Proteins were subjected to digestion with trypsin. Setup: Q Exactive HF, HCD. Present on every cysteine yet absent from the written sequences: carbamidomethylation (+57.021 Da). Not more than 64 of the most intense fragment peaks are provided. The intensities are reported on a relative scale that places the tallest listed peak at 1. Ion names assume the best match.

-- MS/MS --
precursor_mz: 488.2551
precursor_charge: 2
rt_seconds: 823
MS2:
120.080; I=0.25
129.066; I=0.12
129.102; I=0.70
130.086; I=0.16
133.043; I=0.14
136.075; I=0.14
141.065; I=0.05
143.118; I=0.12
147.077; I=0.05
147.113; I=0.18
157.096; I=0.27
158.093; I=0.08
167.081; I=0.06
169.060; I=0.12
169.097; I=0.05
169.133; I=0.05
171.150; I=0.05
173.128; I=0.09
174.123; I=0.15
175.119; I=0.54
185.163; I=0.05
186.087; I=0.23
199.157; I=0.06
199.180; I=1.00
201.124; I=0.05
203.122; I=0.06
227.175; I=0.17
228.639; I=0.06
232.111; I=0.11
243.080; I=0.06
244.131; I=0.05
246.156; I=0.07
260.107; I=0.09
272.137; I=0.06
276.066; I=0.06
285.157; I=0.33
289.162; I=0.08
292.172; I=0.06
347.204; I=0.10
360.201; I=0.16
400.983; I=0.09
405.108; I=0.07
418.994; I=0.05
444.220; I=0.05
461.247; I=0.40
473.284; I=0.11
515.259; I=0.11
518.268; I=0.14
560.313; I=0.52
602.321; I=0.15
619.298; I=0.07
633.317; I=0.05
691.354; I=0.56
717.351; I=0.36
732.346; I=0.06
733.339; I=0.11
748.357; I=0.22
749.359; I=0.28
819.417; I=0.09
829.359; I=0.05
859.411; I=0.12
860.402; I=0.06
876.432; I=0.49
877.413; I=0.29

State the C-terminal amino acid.
Arginine, i.e. R.

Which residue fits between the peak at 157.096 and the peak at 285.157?
Observed 128.061, residue mass 128.059, matched to glutamine (Q).

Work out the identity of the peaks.
175.119 is y1 | 246.156 is y2 | 347.204 is y3 | 461.247 is y4 | 560.313 is y5 | 691.354 is y6 | 819.417 is y7 | 876.432 is y8 | 157.096 is b2 | 285.157 is b3 | 515.259 is b5 | 158.093 is y1-NH3 | 444.220 is y4-NH3 | 859.411 is y8-NH3 | 129.102 is a2 | 186.087 is int. GQ | 232.111 is int. QM-CO | 260.107 is int. QM

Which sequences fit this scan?
VGQMVNTAR (secure)

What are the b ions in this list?
b2, b3 and b5.

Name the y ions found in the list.
y1, y2, y3, y4, y5, y6, y7 and y8.

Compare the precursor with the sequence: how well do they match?
The m/z calculates to 488.2557, so the error is -1.1 ppm.

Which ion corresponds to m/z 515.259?
That peak, m/z 515.259, is b5: the first 5 residues (VGQMV), charge 1+.